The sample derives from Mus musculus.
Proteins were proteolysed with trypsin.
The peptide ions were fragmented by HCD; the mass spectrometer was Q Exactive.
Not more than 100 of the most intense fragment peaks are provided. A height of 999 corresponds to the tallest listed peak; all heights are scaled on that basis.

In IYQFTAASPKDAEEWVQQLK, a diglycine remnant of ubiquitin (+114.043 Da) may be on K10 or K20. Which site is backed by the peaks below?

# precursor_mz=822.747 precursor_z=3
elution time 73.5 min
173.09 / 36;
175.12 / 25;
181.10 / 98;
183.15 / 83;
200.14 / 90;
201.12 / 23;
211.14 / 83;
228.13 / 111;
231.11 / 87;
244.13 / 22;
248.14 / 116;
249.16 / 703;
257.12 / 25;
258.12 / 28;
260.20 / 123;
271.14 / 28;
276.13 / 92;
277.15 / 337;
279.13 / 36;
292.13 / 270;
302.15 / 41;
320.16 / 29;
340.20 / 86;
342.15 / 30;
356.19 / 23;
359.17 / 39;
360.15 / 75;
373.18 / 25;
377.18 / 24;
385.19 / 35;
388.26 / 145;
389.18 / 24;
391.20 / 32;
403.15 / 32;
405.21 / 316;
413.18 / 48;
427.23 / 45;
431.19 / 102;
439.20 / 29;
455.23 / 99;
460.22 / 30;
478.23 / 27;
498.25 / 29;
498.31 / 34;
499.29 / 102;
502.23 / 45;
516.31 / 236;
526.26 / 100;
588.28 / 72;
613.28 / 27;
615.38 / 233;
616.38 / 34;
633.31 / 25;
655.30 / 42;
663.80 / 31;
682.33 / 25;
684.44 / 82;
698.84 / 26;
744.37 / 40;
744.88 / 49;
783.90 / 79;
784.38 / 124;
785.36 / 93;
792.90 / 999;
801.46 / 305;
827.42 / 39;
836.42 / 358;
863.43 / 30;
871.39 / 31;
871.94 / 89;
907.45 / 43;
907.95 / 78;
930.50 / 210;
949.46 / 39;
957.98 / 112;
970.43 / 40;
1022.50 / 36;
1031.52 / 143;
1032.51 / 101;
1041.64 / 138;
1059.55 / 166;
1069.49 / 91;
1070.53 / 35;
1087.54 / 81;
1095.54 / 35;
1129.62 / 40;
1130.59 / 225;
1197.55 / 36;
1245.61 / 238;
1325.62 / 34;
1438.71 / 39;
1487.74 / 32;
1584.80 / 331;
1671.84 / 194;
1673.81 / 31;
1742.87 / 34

Ion(s) y4 at 516.31, y6 at 801.46 and y10 at 1245.61: match for K10, no match for K20. The position is K10, as in IYQFTAASPK(+114.04)DAEEWVQQLK.

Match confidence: 99%
What each peak is: 260.20 y2; 388.26 y3; 516.31 y4; 615.38 y5; 801.46 y6; 930.50 y7; 1059.55 y8; 1130.59 y9; 1245.61 y10; 1487.74 y11; 744.37 y11²⁺; 1584.80 y12; 792.90 y12²⁺; 1671.84 y13; 836.42 y13²⁺; 1742.87 y14; 871.94 y14²⁺; 907.45 y15²⁺; 957.98 y16²⁺; 1031.52 y17²⁺; 1095.54 y18²⁺; 277.15 b2; 405.21 b3; 499.29 y4-NH3; 783.90 y12-H2O²⁺; 784.38 y12-NH3²⁺; 827.42 y13-H2O²⁺; 863.43 y14-NH3²⁺; 949.46 y16-NH3²⁺; 1022.50 y17-H2O²⁺; 249.16 a2; 173.09 internal TA; 200.14 internal VQ-CO; 228.13 internal VQ; 244.13 internal TAA; 248.14 internal QF-CO; 257.12 internal QQ; 276.13 internal QF; 292.13 internal YQ; 302.15 internal FTA-H2O; 320.16 internal FTA; 340.20 internal PK(+114.04); 356.19 internal VQQ; 359.17 internal QFT-H2O; 377.18 internal QFT; 391.20 internal FTAA; 427.23 internal SPK(+114.04); 439.20 internal YQF; 455.23 internal PK(+114.04)D; 526.26 internal PK(+114.04)DA; 655.30 internal PK(+114.04)DAE; 744.88 y11²⁺ 13C; 907.95 y15²⁺ 13C